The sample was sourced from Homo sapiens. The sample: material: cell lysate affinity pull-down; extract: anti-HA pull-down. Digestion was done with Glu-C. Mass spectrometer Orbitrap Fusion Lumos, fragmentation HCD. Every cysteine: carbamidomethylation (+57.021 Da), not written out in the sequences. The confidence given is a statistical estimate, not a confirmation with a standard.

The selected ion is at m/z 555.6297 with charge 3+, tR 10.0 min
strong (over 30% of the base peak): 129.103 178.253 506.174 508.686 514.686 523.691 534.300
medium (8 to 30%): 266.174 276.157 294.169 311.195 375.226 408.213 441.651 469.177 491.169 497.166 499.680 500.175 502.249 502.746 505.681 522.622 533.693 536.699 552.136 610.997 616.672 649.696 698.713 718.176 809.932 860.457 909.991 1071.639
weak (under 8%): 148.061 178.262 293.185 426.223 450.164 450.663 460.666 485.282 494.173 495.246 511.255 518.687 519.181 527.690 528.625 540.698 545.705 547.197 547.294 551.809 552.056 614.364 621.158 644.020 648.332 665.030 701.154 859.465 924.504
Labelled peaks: {"y1 +E": 148.061, "y2 +K": 276.157, "y5 +TDR": 648.332, "b6": 614.364, "b8-NH3++": 408.213, "p-CH4SO+++": 534.300}
Plausible peptides:
#1 TRLATAM[+15.9949]AGKTDRKE (0.90)
PTMs: oxidation on M7
Elemental formula: C67H121N23O24S
Calculated mass: 1663.8676 Da
Matched intensity: 9%
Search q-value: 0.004
Protein: Protein SDA1 homolog (SDAD1, Q9NVU7)
Organism: Homo sapiens
Precursor neutral mass: 1663.867 Da
Order not shown by the fragments: T1-A6, M7-K10, T11-R13